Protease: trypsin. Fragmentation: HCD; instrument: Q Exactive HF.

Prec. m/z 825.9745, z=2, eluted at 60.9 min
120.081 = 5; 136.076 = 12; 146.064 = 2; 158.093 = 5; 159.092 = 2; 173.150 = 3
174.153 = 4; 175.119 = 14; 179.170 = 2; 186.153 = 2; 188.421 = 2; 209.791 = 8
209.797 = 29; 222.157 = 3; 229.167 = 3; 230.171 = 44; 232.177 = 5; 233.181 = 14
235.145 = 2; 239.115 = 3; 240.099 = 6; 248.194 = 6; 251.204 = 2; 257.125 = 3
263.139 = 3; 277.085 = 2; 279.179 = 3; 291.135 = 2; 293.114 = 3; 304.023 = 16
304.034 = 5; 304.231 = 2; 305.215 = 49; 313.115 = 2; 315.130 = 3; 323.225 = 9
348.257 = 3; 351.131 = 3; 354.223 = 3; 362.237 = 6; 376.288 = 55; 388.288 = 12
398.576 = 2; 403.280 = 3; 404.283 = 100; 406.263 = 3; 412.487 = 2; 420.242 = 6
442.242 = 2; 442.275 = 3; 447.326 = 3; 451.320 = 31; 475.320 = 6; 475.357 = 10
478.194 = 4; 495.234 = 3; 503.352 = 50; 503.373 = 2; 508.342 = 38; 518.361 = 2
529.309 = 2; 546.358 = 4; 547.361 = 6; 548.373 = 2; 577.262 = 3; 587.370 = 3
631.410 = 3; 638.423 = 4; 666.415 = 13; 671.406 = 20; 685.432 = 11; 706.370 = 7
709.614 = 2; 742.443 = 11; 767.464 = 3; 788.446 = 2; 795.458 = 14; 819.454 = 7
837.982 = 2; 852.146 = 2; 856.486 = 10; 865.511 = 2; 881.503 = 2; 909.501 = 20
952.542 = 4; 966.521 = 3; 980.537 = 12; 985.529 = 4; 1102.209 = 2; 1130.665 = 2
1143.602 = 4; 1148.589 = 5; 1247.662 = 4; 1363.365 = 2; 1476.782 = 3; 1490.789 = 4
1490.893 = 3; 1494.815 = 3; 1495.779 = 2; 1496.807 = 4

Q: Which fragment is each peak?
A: 451.320: y1 +K(+304.21) | 508.342: y2 +G | 671.406: y3 +Y | 742.443: y4 +A | 856.486: y5 +N | 985.529: y6 +E | 1148.589: y7 +Y | 1247.662: y8 +V | 404.283: b1 +(+304.21)-V | 503.352: b2 +V | 666.415: b3 +Y | 795.458: b4 +E | 909.501: b5 +N | 980.537: b6 +A | 1143.602: b7 +Y | 376.288: a1 | 475.357: a2 | 638.423: a3 | 767.464: a4 | 881.503: a5 | 952.542: a6 | 235.145: VY-CO internal | 263.139: VY internal | 293.114: YE internal | 315.130: ENA internal | 478.194: YENA internal | 136.076: immonium Y | 305.215: intact tag

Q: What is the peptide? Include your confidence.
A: (+304.21)-VVYENAYGK(+304.21)
Estimated confidence: almost certain, 99%
Close rivals: n/a

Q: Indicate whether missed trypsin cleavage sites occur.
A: None present.

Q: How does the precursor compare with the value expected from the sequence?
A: m/z (calc) = 825.9710; error = +4.3 ppm.